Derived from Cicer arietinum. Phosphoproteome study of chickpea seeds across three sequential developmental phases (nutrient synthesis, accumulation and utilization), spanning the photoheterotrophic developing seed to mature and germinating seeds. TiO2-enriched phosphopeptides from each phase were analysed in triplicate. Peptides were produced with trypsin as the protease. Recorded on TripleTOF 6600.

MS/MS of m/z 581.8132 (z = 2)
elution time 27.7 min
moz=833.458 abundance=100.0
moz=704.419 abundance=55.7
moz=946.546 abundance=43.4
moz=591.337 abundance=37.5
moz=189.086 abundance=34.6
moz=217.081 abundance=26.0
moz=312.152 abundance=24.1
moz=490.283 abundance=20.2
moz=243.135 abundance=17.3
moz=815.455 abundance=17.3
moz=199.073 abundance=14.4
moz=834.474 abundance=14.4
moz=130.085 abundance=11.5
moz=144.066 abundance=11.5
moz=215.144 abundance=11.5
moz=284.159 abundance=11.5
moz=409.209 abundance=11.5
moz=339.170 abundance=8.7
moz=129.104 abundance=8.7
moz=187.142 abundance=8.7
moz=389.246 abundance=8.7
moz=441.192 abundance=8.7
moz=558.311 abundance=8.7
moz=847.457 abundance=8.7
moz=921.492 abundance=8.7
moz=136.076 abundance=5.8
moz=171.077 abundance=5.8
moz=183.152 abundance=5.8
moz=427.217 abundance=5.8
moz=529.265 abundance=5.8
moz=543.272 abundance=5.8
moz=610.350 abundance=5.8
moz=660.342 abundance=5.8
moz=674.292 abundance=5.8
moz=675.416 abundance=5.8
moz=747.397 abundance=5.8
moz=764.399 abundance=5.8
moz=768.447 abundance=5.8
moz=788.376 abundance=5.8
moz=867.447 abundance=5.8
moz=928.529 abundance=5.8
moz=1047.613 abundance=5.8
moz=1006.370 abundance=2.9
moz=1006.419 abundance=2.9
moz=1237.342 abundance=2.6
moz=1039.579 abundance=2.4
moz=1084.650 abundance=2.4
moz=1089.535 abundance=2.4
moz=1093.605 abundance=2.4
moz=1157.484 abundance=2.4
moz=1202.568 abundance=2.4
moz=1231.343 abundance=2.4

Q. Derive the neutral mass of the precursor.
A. It comes to 1161.612 Da, via (m/z − 1.00728) × 2.

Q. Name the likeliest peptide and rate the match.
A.
- DTIELTTLEK	almost certain, 99%

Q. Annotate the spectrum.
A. y1-18 at 129.10 | y1-17 at 130.09 | a2 at 189.09 | b2-18 at 199.07 | b2 at 217.08 | int IE at 243.14 | b3-18 at 312.15 | y3 at 389.25 | b4-18 at 441.19 | y4 at 490.28 | y5 at 591.34 | y6 at 704.42 | y7-18 at 815.46 | y7 at 833.46 | y8-18 at 928.53 | y8 at 946.55 | y9 at 1047.61